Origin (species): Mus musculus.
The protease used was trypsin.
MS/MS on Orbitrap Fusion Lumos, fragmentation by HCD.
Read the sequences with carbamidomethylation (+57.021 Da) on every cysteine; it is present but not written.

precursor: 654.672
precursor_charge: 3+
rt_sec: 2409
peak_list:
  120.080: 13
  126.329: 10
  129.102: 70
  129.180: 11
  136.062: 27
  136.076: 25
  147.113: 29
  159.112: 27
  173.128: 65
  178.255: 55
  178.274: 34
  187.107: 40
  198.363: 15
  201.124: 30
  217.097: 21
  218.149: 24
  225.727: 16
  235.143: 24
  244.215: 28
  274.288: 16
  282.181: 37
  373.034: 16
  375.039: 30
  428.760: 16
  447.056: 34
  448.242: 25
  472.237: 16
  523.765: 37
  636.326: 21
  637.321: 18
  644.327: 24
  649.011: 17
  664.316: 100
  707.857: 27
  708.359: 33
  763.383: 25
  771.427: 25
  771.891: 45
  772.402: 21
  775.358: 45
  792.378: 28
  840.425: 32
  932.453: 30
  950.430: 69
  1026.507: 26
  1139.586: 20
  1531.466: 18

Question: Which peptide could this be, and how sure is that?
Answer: VSLLKDDLQGTQSETEAK [0.99]

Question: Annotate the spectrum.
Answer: y6 = 664.316, y1-H2O = 129.102, y9 = 950.430, y14++ = 775.358, b2 = 187.107, b3-H2O = 282.181, y2-NH3 = 201.124, y1 = 147.113, y7 = 792.378, a2 = 159.112, b7 = 771.427, y4 = 448.242, y2 = 218.149, LKDD internal = 472.237

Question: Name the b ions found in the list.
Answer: b2 and b7.